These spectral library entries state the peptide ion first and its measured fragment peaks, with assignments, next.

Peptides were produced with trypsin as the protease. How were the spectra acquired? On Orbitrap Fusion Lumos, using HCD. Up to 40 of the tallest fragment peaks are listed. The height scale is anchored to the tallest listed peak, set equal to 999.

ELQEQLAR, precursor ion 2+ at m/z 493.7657
101.071 / 187 imm(Q)
102.055 / 28 a1
129.066 / 54
175.119 / 239 y1
197.128 / 528
215.139 / 601 a2
225.123 / 217 b2-H2O
229.129 / 26 y2-NH3
240.098 / 48 internal-QE-H2O
241.082 / 136
242.150 / 96 internal-LQ
243.134 / 78 b2
246.156 / 461 y2
258.108 / 140 internal-QE
325.187 / 35
351.130 / 56
353.182 / 401 b3-H2O
354.693 / 58
359.240 / 410 y3
363.698 / 387 y6-H2O(2+)
369.140 / 134
371.192 / 43 b3
372.703 / 68 y6(2+)
386.167 / 33 internal-QEQ
429.245 / 27 y7(2+)
469.288 / 29 y4-H2O
470.272 / 109 y4-NH3
482.224 / 116 b4-H2O
487.298 / 512 y4
581.304 / 29
598.330 / 108 y5-H2O
599.318 / 59 y5-NH3
616.340 / 999 y5
692.336 / 30
709.362 / 85
710.352 / 54
726.388 / 55 y6-H2O
727.373 / 286 y6-NH3
744.398 / 838 y6
857.481 / 28 y7
Match probability: 99%